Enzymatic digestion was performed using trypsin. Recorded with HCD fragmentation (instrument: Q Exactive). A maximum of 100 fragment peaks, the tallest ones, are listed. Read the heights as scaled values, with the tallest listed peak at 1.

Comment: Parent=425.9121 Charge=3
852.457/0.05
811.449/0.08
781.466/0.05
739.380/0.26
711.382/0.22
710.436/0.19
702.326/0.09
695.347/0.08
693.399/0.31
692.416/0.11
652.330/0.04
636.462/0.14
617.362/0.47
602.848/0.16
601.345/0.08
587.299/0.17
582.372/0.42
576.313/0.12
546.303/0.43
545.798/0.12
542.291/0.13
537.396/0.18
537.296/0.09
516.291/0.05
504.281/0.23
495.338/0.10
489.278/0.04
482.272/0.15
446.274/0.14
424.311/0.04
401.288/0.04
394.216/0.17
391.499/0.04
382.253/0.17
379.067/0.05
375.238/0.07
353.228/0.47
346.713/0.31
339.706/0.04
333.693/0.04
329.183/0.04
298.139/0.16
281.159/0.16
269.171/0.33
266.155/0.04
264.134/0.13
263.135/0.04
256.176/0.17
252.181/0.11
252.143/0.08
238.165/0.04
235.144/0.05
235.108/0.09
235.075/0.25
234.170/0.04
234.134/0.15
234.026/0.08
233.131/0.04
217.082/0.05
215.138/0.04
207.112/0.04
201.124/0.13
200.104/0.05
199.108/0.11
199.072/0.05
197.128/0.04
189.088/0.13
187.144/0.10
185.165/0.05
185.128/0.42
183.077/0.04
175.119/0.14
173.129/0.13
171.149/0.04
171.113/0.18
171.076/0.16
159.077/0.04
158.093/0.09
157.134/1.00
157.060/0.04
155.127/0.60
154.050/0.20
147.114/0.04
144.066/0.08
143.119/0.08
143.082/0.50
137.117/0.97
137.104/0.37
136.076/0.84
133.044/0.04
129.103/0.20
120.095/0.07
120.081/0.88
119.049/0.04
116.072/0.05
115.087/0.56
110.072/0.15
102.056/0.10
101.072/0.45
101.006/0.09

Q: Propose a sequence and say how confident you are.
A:
1) ALNR(+10)PPTYPTK(+8) (prob. 99%)

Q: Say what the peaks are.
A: 136.076 (imm Y); 137.117 (y1-H2O); 155.127 (y1); 157.134 (a2); 185.128 (b2); 238.165 (y2-H2O); 256.176 (y2); 281.159 (b3-H2O); 353.228 (y3); 489.278 (y8++); 516.291 (y4); 537.296 (y9-H2O++); 546.303 (y9++); 602.848 (y10++); 811.449 (y7)

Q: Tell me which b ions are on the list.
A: b2.

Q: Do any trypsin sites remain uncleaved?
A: None were missed.

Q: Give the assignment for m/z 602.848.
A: The ion y10++ gives the peak at m/z 602.848; it corresponds to the last 10 residues (LNRPPTYPTK), charge 2+.